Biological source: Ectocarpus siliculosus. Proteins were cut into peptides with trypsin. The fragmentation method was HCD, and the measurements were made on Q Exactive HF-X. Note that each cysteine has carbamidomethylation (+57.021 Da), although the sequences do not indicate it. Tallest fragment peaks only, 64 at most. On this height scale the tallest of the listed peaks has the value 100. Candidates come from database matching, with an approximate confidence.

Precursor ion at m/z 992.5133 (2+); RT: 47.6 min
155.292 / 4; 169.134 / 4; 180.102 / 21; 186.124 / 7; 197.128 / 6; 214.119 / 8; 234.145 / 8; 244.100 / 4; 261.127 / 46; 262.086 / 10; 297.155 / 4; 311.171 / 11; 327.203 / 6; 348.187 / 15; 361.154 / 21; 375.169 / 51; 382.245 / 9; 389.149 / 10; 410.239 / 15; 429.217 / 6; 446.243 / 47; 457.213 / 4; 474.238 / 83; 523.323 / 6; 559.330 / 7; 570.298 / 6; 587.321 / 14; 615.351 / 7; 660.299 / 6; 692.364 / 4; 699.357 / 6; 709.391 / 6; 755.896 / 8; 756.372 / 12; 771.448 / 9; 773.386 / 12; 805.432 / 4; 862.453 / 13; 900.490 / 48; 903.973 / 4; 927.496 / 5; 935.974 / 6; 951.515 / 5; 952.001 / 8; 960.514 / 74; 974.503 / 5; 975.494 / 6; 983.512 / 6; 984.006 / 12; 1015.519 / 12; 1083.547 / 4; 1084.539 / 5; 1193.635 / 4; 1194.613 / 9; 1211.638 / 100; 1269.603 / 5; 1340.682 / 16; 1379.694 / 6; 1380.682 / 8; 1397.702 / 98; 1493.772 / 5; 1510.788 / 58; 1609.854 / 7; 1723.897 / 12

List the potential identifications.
{"IM(ox)NVIGEPVDERGPINSK": "confident"}

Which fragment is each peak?
1211.638 y(11), 1397.702 y(13), 474.238 b(4), 960.514 prec-64^2+, 1510.788 y(14), 375.169 b(3), 900.490 y(8), 446.243 a(4), 261.127 b(2), 361.154 internal M(ox)NV, 1340.682 y(12), 410.239 b(4)-64, 348.187 y(3), 587.321 b(5), 862.453 y(16)^2+, 773.386 b(7), 1015.519 y(9), 984.006 prec-17^2+, 1723.897 y(16), 311.171 b(3)-64, 262.086 internal M(ox)N, 771.448 y(7), 1194.613 y(11)-17, 1380.682 y(13)-17, 234.145 y(2), 214.119 internal NV, 755.896 y(14)^2+, 559.330 a(5), 615.351 y(6), 186.124 internal NV-28, 1609.854 y(15), 983.512 prec-18^2+, 935.974 y(17)^2+, 327.203 internal NVI, 570.298 b(5)-17, 197.128 b(2)-64, 699.357 y(13)^2+, 523.323 b(5)-64, 1379.694 y(13)-18, 709.391 b(7)-64, 1493.772 y(14)-17, 1084.539 b(10), 457.213 b(4)-17, 805.432 y(15)^2+, 1193.635 y(11)-18, 903.973 y(17)-64^2+